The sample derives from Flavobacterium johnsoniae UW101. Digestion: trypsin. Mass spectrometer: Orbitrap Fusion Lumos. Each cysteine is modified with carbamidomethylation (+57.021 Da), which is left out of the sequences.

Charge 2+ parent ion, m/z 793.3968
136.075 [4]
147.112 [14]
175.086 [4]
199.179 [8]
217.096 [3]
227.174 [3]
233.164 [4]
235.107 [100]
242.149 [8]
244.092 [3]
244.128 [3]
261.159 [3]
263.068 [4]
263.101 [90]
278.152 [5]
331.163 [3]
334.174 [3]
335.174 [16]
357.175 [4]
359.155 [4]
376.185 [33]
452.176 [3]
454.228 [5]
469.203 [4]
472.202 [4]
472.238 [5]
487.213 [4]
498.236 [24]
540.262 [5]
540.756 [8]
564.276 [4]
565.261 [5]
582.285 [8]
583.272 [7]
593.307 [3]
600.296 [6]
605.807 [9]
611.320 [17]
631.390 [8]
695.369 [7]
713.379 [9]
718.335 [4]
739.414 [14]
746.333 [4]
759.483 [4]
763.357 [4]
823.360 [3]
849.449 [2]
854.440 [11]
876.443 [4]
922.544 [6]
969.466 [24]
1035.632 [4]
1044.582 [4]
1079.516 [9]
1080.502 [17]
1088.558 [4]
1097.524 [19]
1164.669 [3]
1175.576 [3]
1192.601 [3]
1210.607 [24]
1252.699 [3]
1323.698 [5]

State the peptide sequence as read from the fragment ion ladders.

With m/z 793.3968 and charge 2+, the precursor has a neutral mass of 1584.779 Da.

y ions, from the C-terminus, starting at water plus a proton (19.018):
y1 147.112: +128.094 = K
y2 278.152: +131.040 = M
y3 335.174: +57.022 = G
y4 498.236: +163.062 = Y
y5 611.320: +113.084 = L/I
y6 739.414: +128.094 = K
y7 854.440: +115.026 = D
y8 969.466: +115.026 = possibly D
y9 1097.524: +128.058 = Q
y10 1210.607: +113.083 = L/I
y11 1323.698: +113.091 = L/I
The whole peptide (MH+) lies 262.09 above the last y ion, matching possibly D + F, or M + M (order not shown)

b ladder from the N-terminus, baseline proton = 1.007:
b2 263.101: +262.094 = possibly D + F, or M + M (order not shown)
b3 376.185: +113.084 = L/I
b? 1088.558: +712.373 = residues left unassigned

Partial sequence: [262.094 Da]LLQ[115.026 Da]DKLYGMK. L = Leu or Ile.

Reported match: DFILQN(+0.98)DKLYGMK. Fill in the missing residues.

The gap of 262.094 is DF, calculated 262.095.
The gap of 115.026 is N(+0.98), calculated 115.027.
Total: 1584.786 Da calculated, 1584.779 Da from the precursor.

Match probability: 99%
Peak identities:
immonium Y: 136.075
y1: 147.112
internal IL-CO: 199.179
internal IL: 227.174
internal FI-CO: 233.164
a2: 235.107
internal LQ: 242.149
internal QN(+0.98): 244.092
internal DK: 244.128
internal FI: 261.159
b2: 263.101
y2: 278.152
internal LYG: 334.174
y3: 335.174
internal LQN(+0.98): 357.175
internal N(+0.98)DK: 359.155
b3: 376.185
internal LQN(+0.98)D: 472.202
internal N(+0.98)DKL: 472.238
internal QN(+0.98)DK: 487.213
y4: 498.236
y9-H2O^2+: 540.262
y9-NH3^2+: 540.756
b5-NH3: 600.296
y10^2+: 605.807
y5: 611.320
y6: 739.414
y7: 854.440
y8: 969.466
y9-H2O: 1079.516
y9-NH3: 1080.502
b9: 1088.558
y9: 1097.524
y10-H2O: 1192.601
y10: 1210.607
y11: 1323.698